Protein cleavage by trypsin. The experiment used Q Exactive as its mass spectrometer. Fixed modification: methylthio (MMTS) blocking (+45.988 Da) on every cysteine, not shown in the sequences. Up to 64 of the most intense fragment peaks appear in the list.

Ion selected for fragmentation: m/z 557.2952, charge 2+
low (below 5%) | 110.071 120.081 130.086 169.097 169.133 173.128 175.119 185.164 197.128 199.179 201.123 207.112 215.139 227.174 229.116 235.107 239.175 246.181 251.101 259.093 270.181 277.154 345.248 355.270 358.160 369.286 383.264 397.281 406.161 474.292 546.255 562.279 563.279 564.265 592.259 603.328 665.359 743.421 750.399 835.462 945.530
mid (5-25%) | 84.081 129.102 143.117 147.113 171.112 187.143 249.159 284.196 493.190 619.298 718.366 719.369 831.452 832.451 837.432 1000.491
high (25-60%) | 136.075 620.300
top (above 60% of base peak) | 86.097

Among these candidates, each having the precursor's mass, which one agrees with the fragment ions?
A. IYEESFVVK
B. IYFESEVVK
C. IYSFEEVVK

IYSFEEVVK, candidate C.

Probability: 99%
Assigned peaks:
imm(K-NH3)	84.081
imm(L/I)	86.097
imm(F)	120.081
y1-H2O	129.102
y1-NH3	130.086
imm(Y)	136.075
y1	147.113
internal EV-CO	201.123
internal SF-CO	207.112
internal EV	229.116
internal SF	235.107
y2	246.181
a2	249.159
internal YS	251.101
internal EE	259.093
b2	277.154
y3	345.248
internal EEV	358.160
internal FEE	406.161
y4	474.292
internal SFEE	493.190
y5	603.328
y6	750.399
y7	837.432
y8	1000.491